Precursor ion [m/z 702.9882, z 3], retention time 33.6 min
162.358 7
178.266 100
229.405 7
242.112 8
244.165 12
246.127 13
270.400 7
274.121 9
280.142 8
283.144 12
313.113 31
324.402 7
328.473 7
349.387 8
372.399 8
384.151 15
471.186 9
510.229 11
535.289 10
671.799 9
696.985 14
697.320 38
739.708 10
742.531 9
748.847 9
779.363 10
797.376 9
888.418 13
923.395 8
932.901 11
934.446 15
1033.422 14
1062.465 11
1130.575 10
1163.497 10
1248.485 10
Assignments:
| m/z | ion |
|---|---|
| 244.165 | y2 +PK |
| 535.289 | y5 +GFS |
| 888.418 | y8 +ESH |
| 1062.465 | y9 +C[+71.0371] |
| 748.847 | y13^2+ |
| 510.229 | b5 |
| 797.376 | b8 +TVS |
| 779.363 | b8-18 |
| 923.395 | b17-18^2+ |
| 696.985 | p-18^3+ |
Peptide call: ATAEHTVSFTC[+71.0371]ESHGFSPK, probability 40%; or another sequence or form, probability 60%

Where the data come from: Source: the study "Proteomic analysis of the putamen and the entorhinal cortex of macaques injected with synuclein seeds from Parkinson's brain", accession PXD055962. Digest: trypsin. The spectra come from Orbitrap Fusion Lumos, and fragmentation was by HCD.